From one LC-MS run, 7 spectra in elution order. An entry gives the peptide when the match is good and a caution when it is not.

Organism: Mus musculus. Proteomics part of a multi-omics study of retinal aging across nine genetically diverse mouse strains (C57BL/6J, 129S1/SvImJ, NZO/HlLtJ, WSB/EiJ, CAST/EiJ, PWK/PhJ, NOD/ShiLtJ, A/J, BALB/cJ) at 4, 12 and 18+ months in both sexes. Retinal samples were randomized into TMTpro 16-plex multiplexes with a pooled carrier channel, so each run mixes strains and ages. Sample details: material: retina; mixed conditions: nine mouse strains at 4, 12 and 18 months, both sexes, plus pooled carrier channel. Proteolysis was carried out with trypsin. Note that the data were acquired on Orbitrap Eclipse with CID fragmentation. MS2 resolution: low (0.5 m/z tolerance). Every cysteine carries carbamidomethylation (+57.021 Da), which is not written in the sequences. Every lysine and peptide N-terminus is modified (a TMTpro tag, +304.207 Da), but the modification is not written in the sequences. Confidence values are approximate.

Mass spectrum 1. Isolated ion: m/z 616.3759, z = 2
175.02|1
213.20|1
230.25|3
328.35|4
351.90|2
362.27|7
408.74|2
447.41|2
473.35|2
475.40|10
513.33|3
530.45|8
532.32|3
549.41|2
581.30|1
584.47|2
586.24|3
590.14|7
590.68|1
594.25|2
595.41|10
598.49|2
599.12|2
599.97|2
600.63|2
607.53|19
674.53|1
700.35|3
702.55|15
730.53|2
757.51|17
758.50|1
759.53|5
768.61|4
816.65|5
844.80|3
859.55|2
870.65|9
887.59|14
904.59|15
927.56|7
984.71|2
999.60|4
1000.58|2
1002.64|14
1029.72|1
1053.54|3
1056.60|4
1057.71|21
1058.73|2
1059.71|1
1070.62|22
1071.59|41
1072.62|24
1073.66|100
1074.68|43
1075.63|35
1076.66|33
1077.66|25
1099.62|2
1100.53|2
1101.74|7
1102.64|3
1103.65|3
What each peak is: y_3-NH3 328.35, y_5 473.35, y_6-NH3 513.33, y_6 530.45, b_3 532.32, p-H2O^2+ 607.53, y_8 700.35, b_5 702.55, b_6 759.53, b_7 816.65, b_8 887.59, b_9-NH3 927.56, b_10 1057.71, b_10 M+1 1058.73
Proposed sequence: VGAAVGGAGLR [0.70]

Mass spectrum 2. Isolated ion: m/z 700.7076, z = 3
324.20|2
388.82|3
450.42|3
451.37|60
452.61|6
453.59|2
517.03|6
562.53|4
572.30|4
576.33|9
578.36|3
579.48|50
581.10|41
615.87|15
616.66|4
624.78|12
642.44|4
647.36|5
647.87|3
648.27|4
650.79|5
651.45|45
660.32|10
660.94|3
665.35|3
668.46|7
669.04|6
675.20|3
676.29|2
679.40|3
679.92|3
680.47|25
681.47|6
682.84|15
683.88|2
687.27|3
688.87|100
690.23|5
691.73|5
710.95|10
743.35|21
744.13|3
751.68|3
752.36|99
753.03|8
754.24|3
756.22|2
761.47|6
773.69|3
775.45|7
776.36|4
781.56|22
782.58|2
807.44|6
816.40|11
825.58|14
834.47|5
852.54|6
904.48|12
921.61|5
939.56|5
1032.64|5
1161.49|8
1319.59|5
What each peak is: y_1 451.37, b_8-H2O^2+ 572.30, b_3 576.33, y_2 579.48, b_8^2+ 581.10, b_9-H2O^2+ 615.87, b_9^2+ 624.78, b_4 647.36, b_10-H2O^2+ 651.45, b_10^2+ 660.32, y_3 680.47, y_3 M+1 681.47, b_11^2+ 710.95, b_12-H2O^2+ 752.36, b_12^2+ 761.47, y_4 781.56, y_4 M+1 782.58, b_13-H2O^2+ 816.40, b_13^2+ 825.58, y_5 852.54, b_6 904.48, y_6-H2O 921.61, y_6 939.56, b_7 1032.64, b_8 1161.49, b_10 1319.59
Proposed sequence: EAAAQ[Deamidated]QQESATTQK [0.65]; alternatively EAAAQQ[Deamidated]QESATTQK [0.30]
Positional isomers that this scan does not fully resolve.

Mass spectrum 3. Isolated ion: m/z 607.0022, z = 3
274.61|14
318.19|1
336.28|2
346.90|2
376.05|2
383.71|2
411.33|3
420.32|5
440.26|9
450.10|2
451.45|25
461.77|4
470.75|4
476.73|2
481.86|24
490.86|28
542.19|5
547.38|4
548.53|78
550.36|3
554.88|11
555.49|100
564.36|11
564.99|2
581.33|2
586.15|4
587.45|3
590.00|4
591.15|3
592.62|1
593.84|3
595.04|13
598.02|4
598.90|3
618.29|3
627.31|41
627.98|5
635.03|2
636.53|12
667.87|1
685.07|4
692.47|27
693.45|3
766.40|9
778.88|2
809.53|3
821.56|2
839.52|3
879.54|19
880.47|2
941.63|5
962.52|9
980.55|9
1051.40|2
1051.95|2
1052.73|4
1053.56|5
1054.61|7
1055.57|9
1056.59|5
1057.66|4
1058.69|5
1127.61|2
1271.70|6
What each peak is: y_5^2+ 420.32, b_6^2+ 440.26, y_1 451.45, y_6^2+ 470.75, b_7-H2O^2+ 481.86, b_7^2+ 490.86, y_2 548.53, a_3 550.36, b_8-H2O^2+ 555.49, b_8^2+ 564.36, y_3-H2O 587.45, b_10-H2O^2+ 627.31, b_10^2+ 636.53, b_11^2+ 685.07, y_4 692.47, y_4 M+1 693.45, b_5 766.40, y_5-H2O 821.56, y_5 839.52, b_6 879.54, b_6 M+1 880.47, b_7-H2O 962.52, b_7 980.55, y_7 1053.56, b_8 1127.61, b_10 1271.70
Proposed sequence: SADGMLTFSGPK [0.99]

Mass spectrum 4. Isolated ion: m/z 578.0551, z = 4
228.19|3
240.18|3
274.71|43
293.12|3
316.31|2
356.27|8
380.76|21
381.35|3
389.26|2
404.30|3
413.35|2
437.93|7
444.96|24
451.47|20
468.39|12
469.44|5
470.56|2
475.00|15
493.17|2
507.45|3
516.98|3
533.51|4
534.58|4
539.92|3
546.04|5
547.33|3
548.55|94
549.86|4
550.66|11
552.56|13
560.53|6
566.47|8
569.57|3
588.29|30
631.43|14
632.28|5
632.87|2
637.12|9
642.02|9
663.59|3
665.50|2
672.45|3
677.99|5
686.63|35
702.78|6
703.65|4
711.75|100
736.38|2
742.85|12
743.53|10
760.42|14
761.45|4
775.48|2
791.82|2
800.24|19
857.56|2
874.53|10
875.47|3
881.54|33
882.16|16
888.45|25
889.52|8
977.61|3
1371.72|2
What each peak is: y_2^2+ 274.71, y_3^2+ 356.27, b_3^2+ 380.76, y_4^2+ 413.35, b_4^2+ 444.96, y_1 451.47, b_1 468.39, b_1 M+1 469.44, y_2 548.55, b_2 631.43, b_2 M+1 632.28, b_8^2+ 637.12, b_9^2+ 686.63, y_10^2+ or y_3 711.75, b_10^2+ 742.85, b_3 760.42, b_3 M+1 761.45, y_11^2+ 775.48, b_11^2+ 800.24, b_12^2+ 881.54, b_4 888.45, b_4 M+1 889.52, b_9 1371.72
Proposed sequence: YYEQPDN[Deamidated]GVLNYPK [0.90]

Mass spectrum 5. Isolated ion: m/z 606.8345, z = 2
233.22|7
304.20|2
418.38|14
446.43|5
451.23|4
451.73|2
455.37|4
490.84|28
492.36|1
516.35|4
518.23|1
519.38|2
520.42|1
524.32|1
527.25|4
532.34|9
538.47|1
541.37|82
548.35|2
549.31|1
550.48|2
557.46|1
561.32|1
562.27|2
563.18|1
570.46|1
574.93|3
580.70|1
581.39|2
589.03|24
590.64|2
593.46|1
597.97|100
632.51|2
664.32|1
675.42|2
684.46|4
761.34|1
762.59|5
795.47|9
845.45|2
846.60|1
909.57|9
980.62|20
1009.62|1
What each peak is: y_2 233.22, b_1 418.38, y_4 451.23, p-H2O^2+ 597.97, b_4 762.59, y_7 795.47, b_5 909.57, b_6 980.62
Proposed sequence: LPCSFATL [0.99]

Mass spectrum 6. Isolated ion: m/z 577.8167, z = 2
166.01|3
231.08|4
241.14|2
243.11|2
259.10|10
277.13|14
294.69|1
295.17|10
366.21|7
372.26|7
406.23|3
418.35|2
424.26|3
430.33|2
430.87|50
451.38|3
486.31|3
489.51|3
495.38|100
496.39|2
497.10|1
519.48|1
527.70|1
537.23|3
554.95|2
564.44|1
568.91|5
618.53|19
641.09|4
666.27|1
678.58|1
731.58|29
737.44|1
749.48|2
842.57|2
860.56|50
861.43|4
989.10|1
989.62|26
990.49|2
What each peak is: y_1 166.01, y_2-H2O 277.13, y_2 295.17, y_3-H2O 406.23, b_1 418.35, y_3 424.26, b_2 489.51, y_4 537.23, p-H2O^2+ 568.91, b_3 618.53, b_4 731.58, b_5-H2O 842.57, b_5 860.56, b_5 M+1 861.43, b_6 989.62, b_6 M+1 990.49
Proposed sequence: LAELEEF [0.99]

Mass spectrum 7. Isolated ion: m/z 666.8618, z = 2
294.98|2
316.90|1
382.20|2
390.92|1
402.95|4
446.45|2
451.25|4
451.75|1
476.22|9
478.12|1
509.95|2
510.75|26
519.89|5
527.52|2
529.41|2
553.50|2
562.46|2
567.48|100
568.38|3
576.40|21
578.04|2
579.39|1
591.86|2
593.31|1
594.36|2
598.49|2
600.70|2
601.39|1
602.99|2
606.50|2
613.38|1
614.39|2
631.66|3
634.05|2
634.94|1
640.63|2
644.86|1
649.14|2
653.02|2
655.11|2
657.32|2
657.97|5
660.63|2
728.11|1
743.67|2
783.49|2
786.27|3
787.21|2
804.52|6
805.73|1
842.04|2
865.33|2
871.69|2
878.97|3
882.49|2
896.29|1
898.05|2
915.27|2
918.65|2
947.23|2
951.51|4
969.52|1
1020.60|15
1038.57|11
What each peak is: y_3 382.20, p-H2O^2+ 657.97, b_4 804.52, b_5 951.51, b_6-H2O 1020.60, b_6 1038.57
Proposed sequence: LEWAFSLY [0.90]